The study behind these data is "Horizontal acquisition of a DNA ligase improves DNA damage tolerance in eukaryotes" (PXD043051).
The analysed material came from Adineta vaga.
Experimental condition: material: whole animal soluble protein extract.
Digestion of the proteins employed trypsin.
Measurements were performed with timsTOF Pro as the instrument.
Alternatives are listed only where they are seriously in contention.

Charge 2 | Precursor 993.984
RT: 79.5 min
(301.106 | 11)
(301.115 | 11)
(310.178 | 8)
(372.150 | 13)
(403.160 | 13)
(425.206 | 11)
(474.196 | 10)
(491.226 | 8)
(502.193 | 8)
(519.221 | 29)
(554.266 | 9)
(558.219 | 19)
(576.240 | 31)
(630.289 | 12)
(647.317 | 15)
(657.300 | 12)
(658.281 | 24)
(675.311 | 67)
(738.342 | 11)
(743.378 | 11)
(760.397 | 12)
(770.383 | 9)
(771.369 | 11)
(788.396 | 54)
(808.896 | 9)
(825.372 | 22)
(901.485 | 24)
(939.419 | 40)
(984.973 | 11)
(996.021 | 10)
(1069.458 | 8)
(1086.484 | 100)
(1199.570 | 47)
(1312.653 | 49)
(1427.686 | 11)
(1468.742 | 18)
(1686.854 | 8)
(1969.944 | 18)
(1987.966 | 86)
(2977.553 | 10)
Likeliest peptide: DGQAFGVIFLNSNAQDYK
How sure: 0.75
Alternative assignments: none close
Neutral mass: 1985.953 Da
Fragment matches: b3 301.115, y2 310.178, b4 372.150, y3 425.206, a5 491.226, b5-17 502.193, b5 519.221, b6 576.240, a7 647.317, b7-18 657.300, b7-17 658.281, b7 675.311, y6 738.342, a8 760.397, b8-18 770.383, b8-17 771.369, b8 788.396, y7 825.372, y8 939.419, parent-18^2 984.973, y10 1199.570, y11 1312.653, y13 1468.742, y15 1686.854